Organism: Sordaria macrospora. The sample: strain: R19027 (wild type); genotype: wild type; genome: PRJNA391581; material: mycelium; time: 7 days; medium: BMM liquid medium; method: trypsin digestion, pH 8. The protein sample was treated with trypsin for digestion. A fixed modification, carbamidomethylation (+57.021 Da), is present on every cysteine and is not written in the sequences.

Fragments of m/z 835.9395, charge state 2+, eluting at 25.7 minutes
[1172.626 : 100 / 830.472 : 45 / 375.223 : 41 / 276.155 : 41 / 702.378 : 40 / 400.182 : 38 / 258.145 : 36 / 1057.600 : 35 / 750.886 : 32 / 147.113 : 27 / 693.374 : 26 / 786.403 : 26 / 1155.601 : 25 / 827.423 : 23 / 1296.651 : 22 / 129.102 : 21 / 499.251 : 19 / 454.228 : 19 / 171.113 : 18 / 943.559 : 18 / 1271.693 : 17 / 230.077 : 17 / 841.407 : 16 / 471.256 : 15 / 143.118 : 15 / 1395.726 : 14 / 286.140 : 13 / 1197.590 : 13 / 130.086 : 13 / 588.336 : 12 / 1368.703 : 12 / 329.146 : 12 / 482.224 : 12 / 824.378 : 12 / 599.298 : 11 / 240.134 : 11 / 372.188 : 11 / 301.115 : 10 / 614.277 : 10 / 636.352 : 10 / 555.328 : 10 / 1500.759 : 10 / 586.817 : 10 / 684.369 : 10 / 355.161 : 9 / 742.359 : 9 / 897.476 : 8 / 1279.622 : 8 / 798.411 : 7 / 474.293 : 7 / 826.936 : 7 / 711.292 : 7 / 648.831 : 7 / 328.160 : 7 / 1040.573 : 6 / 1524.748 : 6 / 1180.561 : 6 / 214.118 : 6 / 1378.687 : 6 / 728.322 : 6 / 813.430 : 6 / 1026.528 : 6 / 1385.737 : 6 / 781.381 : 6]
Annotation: y1-H2O at 129.102, y1-NH3 at 130.086, a2 at 143.118, y1 at 147.113, b2 at 171.113, internal NV at 214.118, internal DN at 230.077, a3 at 258.145, y2 at 276.155, b3 at 286.140, internal ADN at 301.115, internal NNV at 328.160, internal DNV at 329.146, a4 at 372.188, y3 at 375.223, b4 at 400.182, a5 at 471.256, y4 at 474.293, b5-NH3 at 482.224, b5 at 499.251, y10^2 at 586.817, y5 at 588.336, b11^2 at 599.298, b6 at 614.277, y11^2 at 636.352, b12^2 at 648.831, y6-H2O at 684.369, y12^2 at 693.374, y6 at 702.378, b7-NH3 at 711.292, b7 at 728.322, y13^2 at 750.886, y14^2 at 786.403, b8-NH3 at 824.378, parent-H2O^2 at 826.936, parent-NH3^2 at 827.423, y7 at 830.472, b8 at 841.407, y8 at 943.559, y9-NH3 at 1040.573, y9 at 1057.600, y10-NH3 at 1155.601, y10 at 1172.626, b11-NH3 at 1180.561, b11 at 1197.590, y11 at 1271.693, b12-NH3 at 1279.622, b12 at 1296.651, y12-NH3 at 1368.703, b13-NH3 at 1378.687, y12 at 1385.737, b13 at 1395.726, y13 at 1500.759
Call: VADNVDNLKNNVVEK [0.99]
Mods: none
Calculated monoisotopic mass: 1669.8635 Da
Error: +0.6 ppm
Intensity explained: 91%
Bonds covered: 14 of 14
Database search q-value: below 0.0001
Species: Sordaria macrospora
Precursor neutral mass: 1669.864 Da
Order not fixed by the main ion series: none